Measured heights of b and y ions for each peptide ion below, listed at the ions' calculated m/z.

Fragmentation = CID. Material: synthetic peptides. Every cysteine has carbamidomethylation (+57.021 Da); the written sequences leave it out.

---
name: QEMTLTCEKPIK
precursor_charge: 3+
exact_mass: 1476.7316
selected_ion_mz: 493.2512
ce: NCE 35
peaks:
- [387.7126, 20, "y6^2+"]
- [438.2364, 100, "y7^2+"]
- [485.3446, 20, "y4"]
- [545.3022, 53, "y9^2+"]
- [610.8225, 60, "y10^2+"]
- [614.3872, 7, "y5"]
- [666.3203, 20, "b11^2+"]
- [774.4178, 7, "y6"]

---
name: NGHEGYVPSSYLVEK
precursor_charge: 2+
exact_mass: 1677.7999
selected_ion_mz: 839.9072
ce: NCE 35
peaks:
- [276.1554, 3, "y2"]
- [309.1306, 4, "b3"]
- [375.2238, 4, "y3"]
- [413.2213, 1, "y7^2+"]
- [438.1732, 11, "b4"]
- [471.2092, 2, "b9^2+"]
- [488.3079, 7, "y4"]
- [495.1946, 6, "b5"]
- [514.7252, 5, "b10^2+"]
- [596.2569, 1, "b11^2+"]
- [651.3712, 3, "y5"]
- [652.7990, 5, "b12^2+"]
- [658.2579, 23, "b6"]
- [685.8455, 2, "y12^2+"]
- [702.3331, 5, "b13^2+"]
- [738.4033, 4, "y6"]
- [754.3750, 75, "y13^2+"]
- [757.3264, 59, "b7"]
- [766.8544, 3, "b14^2+"]
- [782.8857, 10, "y14^2+"]
- [825.4352, 3, "y7"]
- [922.4880, 100, "y8"]
- [941.4112, 1, "b9"]
- [1021.5565, 34, "y9"]
- [1028.4432, 2, "b10"]
- [1184.6198, 11, "y10"]
- [1191.5065, 5, "b11"]
- [1241.6412, 39, "y11"]
- [1304.5906, 7, "b12"]
- [1370.6838, 19, "y12"]
- [1403.6591, 7, "b13"]
- [1532.7015, 4, "b14"]

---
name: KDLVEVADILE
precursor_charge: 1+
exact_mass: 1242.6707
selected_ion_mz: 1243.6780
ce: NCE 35
peaks:
- [456.2816, 2, "b4"]
- [585.3243, 6, "b5"]
- [684.3926, 14, "b6"]
- [755.4298, 17, "b7"]
- [870.4567, 33, "b8"]
- [983.5408, 100, "b9"]
- [1096.6249, 91, "b10"]

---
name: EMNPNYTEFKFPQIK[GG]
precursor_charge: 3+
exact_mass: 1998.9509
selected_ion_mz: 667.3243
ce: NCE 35
peaks:
- [261.0904, 2, "b2"]
- [300.1792, 4, "y4^2+"]
- [375.1333, 2, "b3"]
- [437.7609, 13, "y6^2+"]
- [511.2951, 16, "y7^2+"]
- [575.8164, 7, "y8^2+"]
- [599.3511, 2, "y4"]
- [626.3402, 21, "y9^2+"]
- [707.8719, 4, "y10^2+"]
- [749.2923, 5, "b6"]
- [764.8934, 4, "y11^2+"]
- [813.4197, 66, "y12^2+"]
- [813.8665, 100, "b13^2+"]
- [870.4085, 34, "b14^2+"]
- [874.5145, 2, "y6"]
- [1021.5829, 1, "y7"]

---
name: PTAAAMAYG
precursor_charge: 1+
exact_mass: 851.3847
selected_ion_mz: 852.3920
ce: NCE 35
peaks:
- [270.1448, 1, "b3"]
- [341.1819, 4, "b4"]
- [412.2191, 8, "b5"]
- [512.2173, 1, "y5"]
- [543.2595, 24, "b6"]
- [583.2545, 2, "y6"]
- [614.2966, 62, "b7"]
- [654.2916, 3, "y7"]
- [755.3392, 2, "y8"]
- [777.3600, 100, "b8"]

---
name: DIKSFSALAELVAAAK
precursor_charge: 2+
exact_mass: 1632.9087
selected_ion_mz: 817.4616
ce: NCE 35
peaks:
- [289.1870, 4, "y3"]
- [357.2133, 4, "b3"]
- [360.2242, 8, "y4"]
- [444.2453, 10, "b4"]
- [459.2926, 6, "y5"]
- [522.3084, 1, "y11^2+"]
- [572.3766, 11, "y6"]
- [588.3190, 2, "b11^2+"]
- [591.3137, 12, "b5"]
- [595.8426, 2, "y12^2+"]
- [637.8531, 2, "b12^2+"]
- [673.3718, 2, "b13^2+"]
- [678.3457, 6, "b6"]
- [701.4192, 21, "y7"]
- [703.4061, 78, "y14^2+"]
- [708.8903, 2, "b14^2+"]
- [749.3828, 9, "b7"]
- [759.9481, 100, "y15^2+"]
- [772.4564, 43, "y8"]
- [862.4669, 11, "b8"]
- [885.5404, 34, "y9"]
- [933.5040, 9, "b9"]
- [956.5775, 31, "y10"]
- [1043.6095, 60, "y11"]
- [1062.5466, 7, "b10"]
- [1175.6306, 5, "b11"]
- [1190.6780, 42, "y12"]
- [1274.6991, 8, "b12"]
- [1277.7100, 81, "y13"]
- [1345.7362, 5, "b13"]
- [1405.8049, 3, "y14"]
- [1416.7733, 5, "b14"]
- [1487.8104, 4, "b15"]

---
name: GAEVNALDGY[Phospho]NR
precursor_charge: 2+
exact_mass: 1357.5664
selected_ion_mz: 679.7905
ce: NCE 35
peaks:
- [258.1085, 8, "b3"]
- [289.1619, 6, "y2"]
- [357.1768, 14, "b4"]
- [409.1656, 1, "y6^2+"]
- [444.6842, 1, "y7^2+"]
- [471.2198, 7, "b5"]
- [501.7057, 2, "y8^2+"]
- [532.1915, 12, "y3"]
- [542.2569, 25, "b6"]
- [551.2399, 16, "y9^2+"]
- [589.2130, 57, "y4"]
- [615.7612, 16, "y10^2+"]
- [651.2797, 8, "y11^2+"]
- [655.3409, 27, "b7"]
- [704.2399, 100, "y5"]
- [770.3679, 27, "b8"]
- [817.3240, 66, "y6"]
- [827.3893, 5, "b9"]
- [888.3611, 43, "y7"]
- [1002.4041, 66, "y8"]
- [1070.4191, 9, "b10"]
- [1101.4724, 11, "y9"]
- [1184.4619, 5, "b11"]

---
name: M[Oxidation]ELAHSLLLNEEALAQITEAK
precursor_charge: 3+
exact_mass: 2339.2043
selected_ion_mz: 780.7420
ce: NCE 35
peaks:
- [347.1925, 21, "y3"]
- [448.2402, 22, "y4"]
- [456.2364, 1, "b8^2+"]
- [512.7784, 3, "b9^2+"]
- [537.2955, 2, "y10^2+"]
- [561.3243, 11, "y5"]
- [569.7999, 3, "b10^2+"]
- [598.2654, 1, "b5"]
- [601.8168, 2, "y11^2+"]
- [634.3212, 12, "b11^2+"]
- [658.8383, 2, "y12^2+"]
- [685.2974, 3, "b6"]
- [689.3828, 28, "y6"]
- [698.8425, 18, "b12^2+"]
- [715.3803, 4, "y13^2+"]
- [734.3610, 35, "b13^2+"]
- [760.4199, 49, "y7"]
- [771.9223, 12, "y14^2+"]
- [790.9031, 4, "b14^2+"]
- [798.3815, 4, "b7"]
- [826.4216, 18, "b15^2+"]
- [871.9803, 2, "y16^2+"]
- [873.5040, 18, "y8"]
- [890.4509, 22, "b16^2+"]
- [911.4655, 6, "b8"]
- [940.5098, 7, "y17^2+"]
- [944.5411, 15, "y9"]
- [946.9930, 42, "b17^2+"]
- [976.0284, 4, "y18^2+"]
- [997.5168, 100, "b18^2+"]
- [1024.5496, 11, "b9"]
- [1032.5704, 1, "y19^2+"]
- [1062.0381, 31, "b19^2+"]
- [1073.5837, 7, "y10"]
- [1097.5566, 17, "b20^2+"]
- [1138.5925, 3, "b10"]
- [1202.6263, 2, "y11"]
- [1267.6351, 2, "b11"]
- [1316.6692, 2, "y12"]

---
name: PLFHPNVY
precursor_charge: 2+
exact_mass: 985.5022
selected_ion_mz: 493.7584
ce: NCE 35
peaks:
- [182.0812, 14, "y1"]
- [211.1441, 7, "b2"]
- [281.1496, 6, "y2"]
- [353.6872, 46, "b6^2+"]
- [358.2125, 4, "b3"]
- [395.1925, 4, "y3"]
- [403.2214, 100, "b7^2+"]
- [592.3242, 1, "b5"]
- [629.3042, 2, "y5"]
- [706.3671, 14, "b6"]
- [776.3726, 18, "y6"]
- [805.4355, 33, "b7"]
- [889.4567, 4, "y7"]